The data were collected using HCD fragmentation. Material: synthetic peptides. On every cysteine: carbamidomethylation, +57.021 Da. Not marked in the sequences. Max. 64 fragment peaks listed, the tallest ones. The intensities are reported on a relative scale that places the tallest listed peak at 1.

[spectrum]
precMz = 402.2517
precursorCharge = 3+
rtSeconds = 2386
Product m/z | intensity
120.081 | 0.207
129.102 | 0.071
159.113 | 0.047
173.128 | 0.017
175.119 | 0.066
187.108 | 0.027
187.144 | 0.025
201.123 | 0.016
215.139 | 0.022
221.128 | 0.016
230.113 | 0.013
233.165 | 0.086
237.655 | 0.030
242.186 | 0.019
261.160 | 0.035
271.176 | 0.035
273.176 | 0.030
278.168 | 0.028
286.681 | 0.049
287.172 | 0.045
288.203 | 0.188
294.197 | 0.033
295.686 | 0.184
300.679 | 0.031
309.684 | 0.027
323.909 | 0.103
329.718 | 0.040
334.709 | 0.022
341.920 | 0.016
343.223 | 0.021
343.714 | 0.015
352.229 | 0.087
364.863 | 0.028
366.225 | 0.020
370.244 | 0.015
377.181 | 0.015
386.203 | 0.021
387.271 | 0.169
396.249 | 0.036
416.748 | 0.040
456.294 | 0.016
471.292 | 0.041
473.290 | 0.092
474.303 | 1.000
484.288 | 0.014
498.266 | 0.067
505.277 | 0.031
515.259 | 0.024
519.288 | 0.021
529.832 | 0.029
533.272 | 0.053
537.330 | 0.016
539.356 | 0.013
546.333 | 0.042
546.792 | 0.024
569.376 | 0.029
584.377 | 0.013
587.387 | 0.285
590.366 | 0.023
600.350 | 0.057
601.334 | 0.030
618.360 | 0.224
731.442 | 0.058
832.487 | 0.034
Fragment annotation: 175.119 is y1 +R, 288.203 is y2 +L, 387.271 is y3 +V, 474.303 is y4 +S, 237.655 is y4++, 587.387 is y5 +L, 294.197 is y5++, 546.333 is y9++, 242.186 is b2 +LK, 370.244 is b3 +Q, 471.292 is b4 +T, 618.360 is b5 +F, 309.684 is b5++, 731.442 is b6 +L, 366.225 is b6++, 271.176 is y2-NH3, 456.294 is y4-H2O, 569.376 is y5-H2O, 537.330 is y9-H2O++, 600.350 is b5-H2O, 601.334 is b5-NH3, 300.679 is b5-H2O++, 590.366 is a5, 396.249 is precursor-H2O+++, 159.113 is internal-SV-CO, 173.128 is internal-LS-CO, 187.108 is internal-SV, 201.123 is internal-LS, 230.113 is internal-QT, 233.165 is internal-FL-CO, 261.160 is internal-FL, 377.181 is internal-QTF, 505.277 is internal-KQTF, 120.081 is imm F
Candidate peptides:
  LKQTFLSVLR (almost certain, 99%)
Elemental formula: C56H97N15O14
Theoretical neutral mass: 1203.7339 Da
Precursor error: -0.6 ppm
Intensity explained: 70%
Residues the ladder does not order: none